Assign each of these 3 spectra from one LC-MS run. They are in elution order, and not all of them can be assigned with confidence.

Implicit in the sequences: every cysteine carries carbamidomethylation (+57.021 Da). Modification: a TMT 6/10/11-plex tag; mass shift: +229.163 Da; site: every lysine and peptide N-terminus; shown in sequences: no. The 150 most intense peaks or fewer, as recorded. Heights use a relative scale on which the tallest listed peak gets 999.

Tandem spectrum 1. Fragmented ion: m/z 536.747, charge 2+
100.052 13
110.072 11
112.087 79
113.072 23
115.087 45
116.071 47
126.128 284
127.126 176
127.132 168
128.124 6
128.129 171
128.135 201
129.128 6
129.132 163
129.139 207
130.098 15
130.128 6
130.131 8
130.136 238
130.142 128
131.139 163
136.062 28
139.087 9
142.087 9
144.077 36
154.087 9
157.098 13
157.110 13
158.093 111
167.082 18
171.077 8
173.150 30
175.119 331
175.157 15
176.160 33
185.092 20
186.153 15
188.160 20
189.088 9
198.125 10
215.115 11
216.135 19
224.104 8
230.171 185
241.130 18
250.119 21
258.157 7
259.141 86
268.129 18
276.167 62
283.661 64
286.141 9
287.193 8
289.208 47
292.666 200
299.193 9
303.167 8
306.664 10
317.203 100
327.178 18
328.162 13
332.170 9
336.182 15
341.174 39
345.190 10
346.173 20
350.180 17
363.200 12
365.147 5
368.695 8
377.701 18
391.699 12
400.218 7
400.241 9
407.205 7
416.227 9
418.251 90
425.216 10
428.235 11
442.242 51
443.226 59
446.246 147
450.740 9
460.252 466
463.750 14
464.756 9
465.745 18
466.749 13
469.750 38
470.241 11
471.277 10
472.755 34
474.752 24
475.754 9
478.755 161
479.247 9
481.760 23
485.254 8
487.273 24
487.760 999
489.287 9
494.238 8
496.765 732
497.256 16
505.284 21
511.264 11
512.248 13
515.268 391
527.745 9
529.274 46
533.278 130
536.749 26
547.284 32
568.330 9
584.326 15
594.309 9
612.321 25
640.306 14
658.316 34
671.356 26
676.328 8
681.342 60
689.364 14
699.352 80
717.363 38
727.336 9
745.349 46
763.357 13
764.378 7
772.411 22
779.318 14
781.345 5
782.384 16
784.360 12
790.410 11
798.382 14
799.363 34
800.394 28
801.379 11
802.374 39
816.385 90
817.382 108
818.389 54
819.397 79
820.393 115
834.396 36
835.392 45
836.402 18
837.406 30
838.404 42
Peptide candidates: {"SES[Phospho]PSTR": 0.95}
Chemical formula: C37[13C]4H71N11[15N]O19P
Fragment ions:
487.760 → precursor-H3PO4^2+
460.252 → y(4)
515.268 → b(3)-H3PO4
175.119 → y(1)
126.128 → reporter
130.136 → reporter
129.139 → reporter
128.135 → reporter
230.171 → tag ion
127.126 → reporter
128.129 → reporter
127.132 → reporter
129.132 → reporter
131.139 → reporter
446.246 → b(2)
130.142 → reporter
158.093 → y(1)-NH3
317.203 → b(1)
418.251 → a(2)
259.141 → y(2)-NH3
699.352 → b(5)-H3PO4
112.087 → Imm-R-NH3
276.167 → y(2)
443.226 → y(4)-NH3
442.242 → y(4)-H2O
289.208 → a(1)
529.274 → y(5)-H3PO4
658.316 → y(6)-H3PO4
800.394 → b(6)-H3PO4
536.749 → precursor^2+
612.321 → b(4)-H3PO4
185.092 → internal PS
346.173 → y(3)-NH3
167.082 → internal PS-H2O
268.129 → internal PST-H2O
779.318 → b(5)-H2O
157.110 → y(1)-H2O
157.098 → internal PS-CO
363.200 → y(3)
428.235 → b(2)-H2O
345.190 → y(3)-H2O
286.141 → internal PST
527.745 → precursor-H2O^2+
189.088 → internal ST
171.077 → internal ST-H2O
130.131 → reporter
258.157 → y(2)-H2O
128.124 → reporter
129.128 → reporter
130.128 → reporter

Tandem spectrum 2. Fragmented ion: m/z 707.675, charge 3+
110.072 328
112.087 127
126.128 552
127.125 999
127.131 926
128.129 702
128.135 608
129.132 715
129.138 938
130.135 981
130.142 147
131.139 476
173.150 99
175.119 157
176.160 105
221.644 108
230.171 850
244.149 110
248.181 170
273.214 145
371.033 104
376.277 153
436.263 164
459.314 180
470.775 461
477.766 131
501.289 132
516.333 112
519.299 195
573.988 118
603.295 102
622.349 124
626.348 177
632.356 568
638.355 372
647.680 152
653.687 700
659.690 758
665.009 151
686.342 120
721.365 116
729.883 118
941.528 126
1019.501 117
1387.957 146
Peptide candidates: unknown

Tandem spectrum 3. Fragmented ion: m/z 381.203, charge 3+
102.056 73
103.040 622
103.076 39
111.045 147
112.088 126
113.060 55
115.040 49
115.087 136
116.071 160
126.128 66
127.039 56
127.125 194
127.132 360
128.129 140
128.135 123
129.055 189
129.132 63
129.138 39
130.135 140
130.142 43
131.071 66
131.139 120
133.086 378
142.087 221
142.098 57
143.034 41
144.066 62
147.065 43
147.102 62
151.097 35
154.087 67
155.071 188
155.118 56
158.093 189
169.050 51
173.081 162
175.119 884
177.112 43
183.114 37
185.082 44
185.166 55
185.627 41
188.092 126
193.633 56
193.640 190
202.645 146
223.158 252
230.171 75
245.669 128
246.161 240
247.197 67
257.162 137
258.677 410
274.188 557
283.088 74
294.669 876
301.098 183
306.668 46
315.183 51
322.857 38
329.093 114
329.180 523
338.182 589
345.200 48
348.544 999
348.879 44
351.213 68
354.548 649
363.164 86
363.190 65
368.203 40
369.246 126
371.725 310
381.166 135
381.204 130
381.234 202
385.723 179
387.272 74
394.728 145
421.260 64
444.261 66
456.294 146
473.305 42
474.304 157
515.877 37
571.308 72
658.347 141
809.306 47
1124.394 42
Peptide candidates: {"RSDS[Phospho]LVR": 0.90}
Chemical formula: C41[13C]4H82N14[15N]O17P
Fragment ions:
348.544 → precursor-H3PO4^3+
175.119 → y(1)
294.669 → b(3)^2+
274.188 → y(2)
329.180 → b(4)-H3PO4^2+
127.132 → reporter
127.125 → reporter
193.640 → b(1)^2+
158.093 → y(1)-NH3
385.723 → b(5)-H3PO4^2+
456.294 → y(4)-H3PO4
130.135 → reporter
128.129 → reporter
257.162 → y(2)-NH3
381.204 → precursor^3+
112.088 → Imm-R-NH3
128.135 → reporter
131.139 → reporter
230.171 → tag ion
387.272 → y(3)
571.308 → b(3)-NH3
126.128 → reporter
129.132 → reporter
348.879 → precursor-H3PO4^3+ 13C
130.142 → reporter
473.305 → b(2)
185.627 → y(3)-NH3^2+
129.138 → reporter

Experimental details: Sample origin: Mus musculus. Sample details: method: TMT labelled, phosphopeptide enrichment, LC-MS/MS. The protease used was trypsin. Fragmentation was carried out by HCD.